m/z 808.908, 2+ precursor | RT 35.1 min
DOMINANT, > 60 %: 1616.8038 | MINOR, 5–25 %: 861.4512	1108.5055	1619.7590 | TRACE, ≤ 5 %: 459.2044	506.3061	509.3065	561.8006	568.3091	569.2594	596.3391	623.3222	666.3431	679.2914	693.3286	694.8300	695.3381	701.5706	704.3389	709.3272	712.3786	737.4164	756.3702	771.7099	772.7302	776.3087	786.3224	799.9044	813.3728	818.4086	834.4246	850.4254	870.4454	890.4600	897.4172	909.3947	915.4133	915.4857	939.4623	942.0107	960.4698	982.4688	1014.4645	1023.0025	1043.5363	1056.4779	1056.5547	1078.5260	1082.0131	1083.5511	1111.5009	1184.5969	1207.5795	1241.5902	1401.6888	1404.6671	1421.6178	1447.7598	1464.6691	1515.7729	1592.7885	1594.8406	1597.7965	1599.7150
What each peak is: 506.3061 (y4), 509.3065 (b5), 596.3391 (b6), 756.3702 (b7), 799.9044 (p-H2O²⁺), 861.4512 (y7), 982.4688 (b9), 1108.5055 (y9), 1111.5009 (b10), 1207.5795 (y10), 1616.8038 (p)
Best candidate: [Gln->pyro-Glu]-QGLKVSC[Carbamidomethyl]PEEIAFR
Est. probability: 90%
Mods: cyclisation to pyroglutamate on the N-terminus and carbamidomethylation on C7
Chemical formula: C71H113N19O22S
Share of listed intensity explained: 55%
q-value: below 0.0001
Protein match: Glucose-1-phosphate thymidylyltransferase 1 (rfbA, P37744)

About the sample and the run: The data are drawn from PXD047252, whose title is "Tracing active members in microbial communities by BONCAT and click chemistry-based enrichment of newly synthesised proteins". Species listed for the study: Saccharomyces cerevisiae and Escherichia coli str. K-12 substr. W3110. Ball-mill lysis, acetone or methanol/chloroform protein extraction, click-chemistry biotin tagging, enrichment on amino acid-blocked streptavidin beads with DTT elution, FASP tryptic digestion; nanoLC timsTOF Pro in PASEF mode. Recorded for this sample: extract: newly synthesised protein eluate (amino acid-blocked streptavidin beads). enzyme=trypsin. MS used: Bruker Daltonics timsTOF series.